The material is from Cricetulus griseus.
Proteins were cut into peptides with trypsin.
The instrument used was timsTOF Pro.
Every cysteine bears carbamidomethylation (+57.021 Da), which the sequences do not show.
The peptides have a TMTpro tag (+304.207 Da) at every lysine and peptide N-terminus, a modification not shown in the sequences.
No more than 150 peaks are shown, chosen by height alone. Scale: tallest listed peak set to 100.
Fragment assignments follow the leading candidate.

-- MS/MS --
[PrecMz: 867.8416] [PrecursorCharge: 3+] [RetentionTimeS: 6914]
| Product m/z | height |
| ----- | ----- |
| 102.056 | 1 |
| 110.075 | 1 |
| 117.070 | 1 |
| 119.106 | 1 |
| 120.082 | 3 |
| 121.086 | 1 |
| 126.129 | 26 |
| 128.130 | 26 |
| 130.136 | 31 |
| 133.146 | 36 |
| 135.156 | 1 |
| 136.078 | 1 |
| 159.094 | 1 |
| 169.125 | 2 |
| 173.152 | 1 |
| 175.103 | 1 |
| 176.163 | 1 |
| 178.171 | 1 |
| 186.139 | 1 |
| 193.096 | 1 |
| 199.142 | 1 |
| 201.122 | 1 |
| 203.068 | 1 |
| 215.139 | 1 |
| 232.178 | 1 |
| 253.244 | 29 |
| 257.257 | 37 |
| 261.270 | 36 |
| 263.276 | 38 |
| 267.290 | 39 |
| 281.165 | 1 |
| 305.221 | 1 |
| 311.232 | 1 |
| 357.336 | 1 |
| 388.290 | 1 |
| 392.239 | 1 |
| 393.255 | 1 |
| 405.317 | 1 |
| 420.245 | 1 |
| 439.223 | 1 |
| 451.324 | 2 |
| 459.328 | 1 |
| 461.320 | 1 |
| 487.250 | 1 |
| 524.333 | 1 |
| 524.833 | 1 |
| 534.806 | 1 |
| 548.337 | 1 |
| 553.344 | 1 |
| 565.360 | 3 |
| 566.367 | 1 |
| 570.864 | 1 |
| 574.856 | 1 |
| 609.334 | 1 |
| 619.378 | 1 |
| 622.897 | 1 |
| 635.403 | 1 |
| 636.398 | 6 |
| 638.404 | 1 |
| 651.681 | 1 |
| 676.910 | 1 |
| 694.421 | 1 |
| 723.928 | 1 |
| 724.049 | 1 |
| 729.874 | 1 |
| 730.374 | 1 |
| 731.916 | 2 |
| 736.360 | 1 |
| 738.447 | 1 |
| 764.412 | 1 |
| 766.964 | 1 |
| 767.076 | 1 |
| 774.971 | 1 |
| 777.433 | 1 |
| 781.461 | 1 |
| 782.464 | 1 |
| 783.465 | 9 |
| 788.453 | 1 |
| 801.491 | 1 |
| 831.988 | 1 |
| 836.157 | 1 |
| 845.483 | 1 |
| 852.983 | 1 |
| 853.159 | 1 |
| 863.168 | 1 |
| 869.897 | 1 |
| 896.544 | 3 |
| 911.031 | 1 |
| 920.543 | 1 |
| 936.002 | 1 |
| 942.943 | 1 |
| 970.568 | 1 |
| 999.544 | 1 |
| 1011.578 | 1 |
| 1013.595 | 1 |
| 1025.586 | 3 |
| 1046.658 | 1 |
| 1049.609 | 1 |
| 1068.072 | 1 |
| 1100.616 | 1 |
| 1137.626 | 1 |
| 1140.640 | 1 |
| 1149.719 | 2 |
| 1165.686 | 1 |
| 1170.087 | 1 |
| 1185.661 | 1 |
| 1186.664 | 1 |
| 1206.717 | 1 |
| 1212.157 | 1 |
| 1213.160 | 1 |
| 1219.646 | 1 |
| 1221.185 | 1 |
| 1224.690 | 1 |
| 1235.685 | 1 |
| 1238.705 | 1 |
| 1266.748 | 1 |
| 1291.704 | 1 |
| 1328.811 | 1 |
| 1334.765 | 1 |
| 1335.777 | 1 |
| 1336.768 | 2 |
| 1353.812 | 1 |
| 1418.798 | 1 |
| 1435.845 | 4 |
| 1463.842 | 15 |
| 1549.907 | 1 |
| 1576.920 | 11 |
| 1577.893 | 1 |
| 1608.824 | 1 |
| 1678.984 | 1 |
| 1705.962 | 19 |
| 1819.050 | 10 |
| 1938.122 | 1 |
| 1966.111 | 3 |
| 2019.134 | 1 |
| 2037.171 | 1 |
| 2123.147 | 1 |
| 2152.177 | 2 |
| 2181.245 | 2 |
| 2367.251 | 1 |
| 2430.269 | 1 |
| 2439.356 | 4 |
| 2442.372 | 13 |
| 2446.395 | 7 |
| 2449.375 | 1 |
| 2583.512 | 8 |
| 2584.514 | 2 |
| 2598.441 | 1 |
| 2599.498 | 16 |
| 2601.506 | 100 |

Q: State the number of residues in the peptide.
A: 15 amino acid residues.

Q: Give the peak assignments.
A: 451.32 [y1+ +K], 565.36 [y2+ +N], 636.40 [y3+ +A], 783.47 [y4+ +F], 392.24 [y4++], 896.54 [y5+ +L], 1025.59 [y6+ +E], 1266.75 [y8+ +QI], 777.43 [y11++ +TGE], 420.25 [b1+ +D], 524.83 [b4++ +KPV], 1149.72 [b5+ +T], 1206.72 [b6+ +G], 1463.84 [b8+ +EQ], 1576.92 [b9+ +I], 1705.96 [b10+ +E], 1819.05 [b11+ +L], 1966.11 [b12+ +F], 2037.17 [b13+ +A], 548.34 [y2-NH3+], 619.38 [y3-NH3+], 2019.13 [b13-H2O+], 1435.85 [a8+], 1938.12 [a12+], 2601.51 [p+], 102.06 [imm(E)], 120.08 [imm(F)], 126.13 [tag reporter], 128.13 [tag reporter], 130.14 [tag reporter], 133.15 [tag reporter], 135.16 [tag reporter], 121.09 [imm(F) 13C], 566.37 [y2+ 13C]

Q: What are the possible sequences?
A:
* DKPVTGEQIELFANK | 0.99

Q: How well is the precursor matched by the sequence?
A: The error is +1.3 ppm relative to the theoretical m/z of 867.8405.

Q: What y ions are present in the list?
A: y1, y2, y3, y4, y5, y6, y8 and y11.

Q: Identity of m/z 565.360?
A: m/z 565.360 corresponds to y2+, i.e. the last 2 residues (NK), charge 1+.

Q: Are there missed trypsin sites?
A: There are none.